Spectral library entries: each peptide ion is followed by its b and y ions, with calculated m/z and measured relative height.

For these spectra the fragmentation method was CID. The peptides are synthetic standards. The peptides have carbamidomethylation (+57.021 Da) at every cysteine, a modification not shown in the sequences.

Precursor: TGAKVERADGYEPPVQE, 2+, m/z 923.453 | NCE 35
472.240	40	y4
569.293	759	y5
574.788	10	b11 2+
586.320	20	b6
639.310	10	b12 2+
687.836	30	b13 2+
698.336	30	y6
736.362	40	b14 2+
742.421	30	b7
744.852	10	y13 2+
785.897	220	b15 2+
808.899	20	y14 2+
813.458	40	b8
844.418	20	y15 2+
849.926	539	b16 2+
872.929	20	y16 2+
928.485	40	b9
985.506	20	b10
1148.569	180	b11
1260.585	50	y11
1277.612	999	b12
1374.665	30	b13
1389.628	40	y12
1488.697	20	y13
1570.786	50	b15

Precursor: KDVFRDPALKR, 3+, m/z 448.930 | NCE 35
175.119	60	y1
208.653	10	y3 2+
244.129	10	b2
292.698	829	y5 2+
303.214	20	y2
323.687	20	b5 2+
343.198	20	b3
381.201	260	b6 2+
416.298	90	y3
428.262	70	y7 2+
429.727	70	b7 2+
465.246	10	b8 2+
487.335	50	y4
501.796	90	y8 2+
521.788	30	b9 2+
551.330	170	y9 2+
584.388	280	y5
585.835	130	b10 2+
608.844	999	y10 2+
761.394	130	b6
1042.568	20	b9

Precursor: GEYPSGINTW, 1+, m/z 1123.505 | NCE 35
534.219	20	b5
590.293	30	y5
591.241	20	b6
704.325	360	b7
774.378	999	y7
818.368	140	b8
919.416	390	b9
937.441	559	y8

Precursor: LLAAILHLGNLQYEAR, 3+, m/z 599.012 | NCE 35
227.175	70	b2
298.213	30	b3
369.250	30	b4
375.199	20	y3
475.738	50	y8 2+
482.334	40	b5
508.816	40	b10 2+
532.280	20	y9 2+
538.262	110	y4
565.358	110	b11 2+
629.388	80	b12 2+
657.352	100	y11 2+
666.321	80	y5
710.919	30	b13 2+
713.894	90	y12 2+
732.477	20	b7
749.412	140	y13 2+
775.440	20	b14 2+
779.405	20	y6
784.931	999	y14 2+
841.473	60	y15 2+
950.469	10	y8
1016.625	30	b10

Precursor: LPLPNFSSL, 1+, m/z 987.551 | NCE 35
453.234	60	y4
535.324	50	b5
664.330	999	y6
682.392	90	b6
769.424	60	b7
777.414	140	y7
856.456	120	b8
874.467	140	y8

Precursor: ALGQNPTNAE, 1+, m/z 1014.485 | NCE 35
434.188	20	y4
484.251	90	b5
531.241	839	y5
581.304	30	b6
645.284	270	y6
682.352	120	b7
773.342	40	y7
796.395	440	b8
830.364	310	y8
867.432	999	b9
943.448	20	y9